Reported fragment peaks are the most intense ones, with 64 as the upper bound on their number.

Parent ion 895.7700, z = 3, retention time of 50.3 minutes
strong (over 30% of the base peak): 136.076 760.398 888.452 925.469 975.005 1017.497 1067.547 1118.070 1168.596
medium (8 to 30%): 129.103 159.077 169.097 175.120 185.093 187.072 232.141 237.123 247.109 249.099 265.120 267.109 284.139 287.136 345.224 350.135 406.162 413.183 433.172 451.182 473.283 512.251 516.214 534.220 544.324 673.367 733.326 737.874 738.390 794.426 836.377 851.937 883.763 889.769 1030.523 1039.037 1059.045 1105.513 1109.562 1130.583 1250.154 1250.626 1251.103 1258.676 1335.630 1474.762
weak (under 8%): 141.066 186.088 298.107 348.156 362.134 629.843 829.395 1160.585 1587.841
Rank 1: ADYTTGQVFDLSEKLEQSEAQLGR
Confidence: confident, 99%
Modified residues: none | Formula: C115H181N31O43 | Calculated monoisotopic mass: 2684.2930 Da | Matched intensity: 79% | Bonds covered: 21 of 23 | Source protein: COP9 signalosome complex subunit 5 (COPS5, Q92905) | Neutral mass: 2684.288 Da | Residues the ladder does not order: A1-D2, S12-E13
Ions assigned:
| m/z | ion |
|---|---|
| 1067.55 | y19++ |
| 136.08 | imm. Y |
| 925.47 | y16++ |
| 1118.07 | y20++ |
| 975.01 | y17++ |
| 1168.60 | y21++ |
| 1017.50 | y9+ |
| 888.45 | y8+ |
| 760.40 | y7+ |
| 1130.58 | y10+ |
| 544.32 | y5+ |
| 1039.04 | y18++ |
| 851.94 | y15++ |
| 350.14 | b3+ |
| 534.22 | b5-H2O+ |
| 794.43 | y14++ |
| 451.18 | b4+ |
| 433.17 | b4-H2O+ |
| 187.07 | b2+ |
| 737.87 | y13++ |
| 1258.68 | y11+ |
| 1474.76 | y13+ |
| 232.14 | y2+ |
| 1109.56 | y20-NH3++ |
| 265.12 | int YT |
| 345.22 | y3+ |
| 1059.05 | y19-NH3++ |
| 1030.52 | y18-NH3++ |
| 237.12 | int YT-CO |
| 287.14 | int TGQ |
| 673.37 | y6+ |
| 473.28 | y4+ |
| 175.12 | y1+ |
| 247.11 | int YT-H2O |
| 159.08 | a2+ |
| 889.77 | p-H2O+++ |
| 836.38 | b8+ |
| 629.84 | y11++ |
| 1587.84 | y14+ |
| 186.09 | int GQ |

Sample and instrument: The sample analysed here came from Homo sapiens. Fragmentation method: HCD.